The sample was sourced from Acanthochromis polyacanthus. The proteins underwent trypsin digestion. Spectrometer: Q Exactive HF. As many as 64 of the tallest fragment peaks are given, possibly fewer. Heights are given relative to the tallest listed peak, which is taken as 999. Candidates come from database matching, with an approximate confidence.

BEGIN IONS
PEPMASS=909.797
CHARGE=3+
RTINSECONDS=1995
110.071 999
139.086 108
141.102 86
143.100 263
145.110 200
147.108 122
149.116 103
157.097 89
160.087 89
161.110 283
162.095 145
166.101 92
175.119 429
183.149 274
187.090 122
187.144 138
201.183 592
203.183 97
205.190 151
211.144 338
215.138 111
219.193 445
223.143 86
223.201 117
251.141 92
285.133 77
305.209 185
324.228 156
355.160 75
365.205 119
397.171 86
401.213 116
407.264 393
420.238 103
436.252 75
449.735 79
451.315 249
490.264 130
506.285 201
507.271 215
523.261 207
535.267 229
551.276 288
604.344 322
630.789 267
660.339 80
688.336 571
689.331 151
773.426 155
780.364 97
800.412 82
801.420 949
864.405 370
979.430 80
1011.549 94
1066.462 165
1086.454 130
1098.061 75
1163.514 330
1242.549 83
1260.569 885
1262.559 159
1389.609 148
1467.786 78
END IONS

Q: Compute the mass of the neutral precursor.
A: M = (m/z − 1.00728) × 3 = 2726.369 Da.

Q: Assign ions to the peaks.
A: 110.071: immonium H | 175.119: y1 | 183.149: LP-CO internal | 187.144: LT-CO internal | 211.144: LP internal | 215.138: LT internal | 305.209: tag ion | 324.228: LPL internal | 397.171: PPSD internal | 401.213: b4²⁺ | 436.252: b1 | 449.735: b5²⁺ | 490.264: y4 | 506.285: b6²⁺ | 551.276: b2 | 604.344: b8-H2O²⁺ | 630.789: y12²⁺ | 660.339: a3 | 688.336: b3 | 773.426: a4 | 801.420: b4 | 864.405: y8 | 979.430: y9 | 1011.549: b6 | 1066.462: y10 | 1163.514: y11 | 1242.549: y12-H2O | 1260.569: y12 | 1389.609: y13

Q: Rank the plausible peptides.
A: [+304.2054]-MDHLPLLTIEPPSDSSAELSDR
Match confidence: 99%

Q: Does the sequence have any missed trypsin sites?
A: None present.

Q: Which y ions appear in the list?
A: y1, y4, y8, y9, y10, y11, y12 and y13.